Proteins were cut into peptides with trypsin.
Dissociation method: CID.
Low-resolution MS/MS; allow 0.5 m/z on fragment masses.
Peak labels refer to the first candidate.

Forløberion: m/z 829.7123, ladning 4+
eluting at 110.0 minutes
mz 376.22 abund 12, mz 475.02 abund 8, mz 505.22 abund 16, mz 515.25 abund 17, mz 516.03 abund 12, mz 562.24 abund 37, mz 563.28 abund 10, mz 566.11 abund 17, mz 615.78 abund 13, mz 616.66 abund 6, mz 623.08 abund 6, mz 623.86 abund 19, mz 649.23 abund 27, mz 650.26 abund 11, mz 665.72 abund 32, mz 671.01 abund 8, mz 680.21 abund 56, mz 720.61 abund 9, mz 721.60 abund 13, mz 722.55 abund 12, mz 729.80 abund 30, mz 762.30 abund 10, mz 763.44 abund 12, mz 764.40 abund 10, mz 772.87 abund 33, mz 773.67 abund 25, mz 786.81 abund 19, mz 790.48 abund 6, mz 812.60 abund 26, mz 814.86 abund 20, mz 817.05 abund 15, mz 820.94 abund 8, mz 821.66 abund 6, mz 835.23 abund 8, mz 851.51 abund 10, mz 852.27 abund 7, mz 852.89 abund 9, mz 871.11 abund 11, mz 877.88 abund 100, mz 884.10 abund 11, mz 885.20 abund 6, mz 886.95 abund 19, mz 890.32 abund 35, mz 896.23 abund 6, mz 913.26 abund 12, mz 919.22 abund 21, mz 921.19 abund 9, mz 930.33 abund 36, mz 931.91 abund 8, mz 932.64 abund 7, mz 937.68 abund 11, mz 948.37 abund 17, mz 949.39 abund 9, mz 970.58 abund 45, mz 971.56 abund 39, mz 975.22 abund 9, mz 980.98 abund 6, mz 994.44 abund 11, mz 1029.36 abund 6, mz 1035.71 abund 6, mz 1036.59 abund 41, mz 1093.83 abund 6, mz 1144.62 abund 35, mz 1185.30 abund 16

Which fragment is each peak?
376.22: y1+ +K[TMT6plex], 505.22: y2+ +E, 562.24: y3+ +G, 649.23: y4+ +S, 762.30: y5+ +L, 932.64: y7+ +GI, 1029.36: y8+ +P, 515.25: y8++, 772.87: y13++, 937.68: y16++ +ESI, 994.44: y17++ +L, 835.23: b5+, 948.37: b6+ +L, 1093.83: b18++, 970.58: b16-H2O++, 930.33: b15++ or b6-H2O+, 563.28: y3+ 13C, 650.26: y4+ 13C, 949.39: b6+ 13C

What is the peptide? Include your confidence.
[TMT6plex]-FVC[Carbamidomethyl]AQLPNAVLESISVIDTPGILSGEK[TMT6plex] 99%

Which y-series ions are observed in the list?
y1, y2, y3, y4, y5, y7, y8, y13, y16 and y17.

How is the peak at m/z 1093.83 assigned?
m/z 1093.83 represents b18++, namely the first 18 residues (FVCAQLPNAVLESISVID), charge 2+.

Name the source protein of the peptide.
EH domain-containing protein 3 (Ehd3, Q9QXY6), residues 136 to 162.